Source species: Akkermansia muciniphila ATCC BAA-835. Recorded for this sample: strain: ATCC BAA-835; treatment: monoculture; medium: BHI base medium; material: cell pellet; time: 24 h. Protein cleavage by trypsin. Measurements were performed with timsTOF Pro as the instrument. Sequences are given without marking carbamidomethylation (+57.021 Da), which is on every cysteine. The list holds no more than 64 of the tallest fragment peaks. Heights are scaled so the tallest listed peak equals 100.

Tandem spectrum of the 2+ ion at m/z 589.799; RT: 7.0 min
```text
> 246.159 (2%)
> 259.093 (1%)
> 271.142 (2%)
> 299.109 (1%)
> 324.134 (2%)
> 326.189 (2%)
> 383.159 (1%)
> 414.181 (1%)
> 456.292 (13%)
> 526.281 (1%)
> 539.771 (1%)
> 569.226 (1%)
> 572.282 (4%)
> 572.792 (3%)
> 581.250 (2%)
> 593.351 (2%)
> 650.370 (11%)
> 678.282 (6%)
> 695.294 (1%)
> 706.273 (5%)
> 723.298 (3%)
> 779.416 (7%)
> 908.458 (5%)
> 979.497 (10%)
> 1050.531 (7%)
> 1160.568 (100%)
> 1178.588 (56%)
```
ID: QAAEEGHPLAR
Confidence in the match: secure, 99%
Mods: none; Calculated mass: 1177.5840 Da; Intensity explained: 50%; Protein match: Sel1 domain protein repeat-containing protein (Amuc_2163, B2UPU2); Protein's organism: Akkermansia muciniphila
Marked peaks: y2 at 246.159, b3 at 271.142, b4-NH3 at 383.159, y4 at 456.292, b6-NH3 at 569.226, y5 at 593.351, y6 at 650.370, b7-NH3 at 706.273, b7 at 723.298, y7 at 779.416, y8 at 908.458, y9 at 979.497, y10 at 1050.531, precursor at 1178.588